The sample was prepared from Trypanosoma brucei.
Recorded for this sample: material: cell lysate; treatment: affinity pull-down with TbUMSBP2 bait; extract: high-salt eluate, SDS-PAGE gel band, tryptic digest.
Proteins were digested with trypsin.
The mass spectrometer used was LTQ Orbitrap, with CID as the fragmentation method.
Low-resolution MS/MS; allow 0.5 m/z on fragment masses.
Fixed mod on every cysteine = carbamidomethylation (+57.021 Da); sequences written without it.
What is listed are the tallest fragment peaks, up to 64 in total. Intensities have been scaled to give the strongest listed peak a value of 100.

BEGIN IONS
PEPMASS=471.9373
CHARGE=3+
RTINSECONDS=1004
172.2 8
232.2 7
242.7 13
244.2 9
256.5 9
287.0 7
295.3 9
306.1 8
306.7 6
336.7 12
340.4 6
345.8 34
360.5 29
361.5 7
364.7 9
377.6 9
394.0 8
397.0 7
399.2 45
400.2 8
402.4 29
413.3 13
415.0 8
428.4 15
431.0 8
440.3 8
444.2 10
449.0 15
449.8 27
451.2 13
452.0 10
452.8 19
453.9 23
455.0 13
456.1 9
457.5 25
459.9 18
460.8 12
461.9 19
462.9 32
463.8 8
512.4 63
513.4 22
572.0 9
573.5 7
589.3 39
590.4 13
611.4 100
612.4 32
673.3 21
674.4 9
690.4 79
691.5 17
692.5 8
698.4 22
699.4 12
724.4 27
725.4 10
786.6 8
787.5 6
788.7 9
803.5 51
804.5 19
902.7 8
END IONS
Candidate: RNQIVITNDKGR
Probability: 99%
Modifications: none | Chemical formula: C58H104N22O19 | Precursor error: +3.7 ppm | Share of listed intensity explained: 54% | Bonds covered: 6 of 11
Marked peaks:
232.2: y2
295.3: y5++
345.8: y6++
399.2: b3
400.2: b3 isotope
402.4: y7++
413.3: b7++
452.0: y8++
512.4: b4
513.4: b4 isotope
589.3: y5
590.4: y5 isotope
611.4: b5
612.4: b5 isotope
673.3: y6-NH3
674.4: y6-NH3 isotope
690.4: y6
691.5: y6 isotope
803.5: y7
804.5: y7 isotope
902.7: y8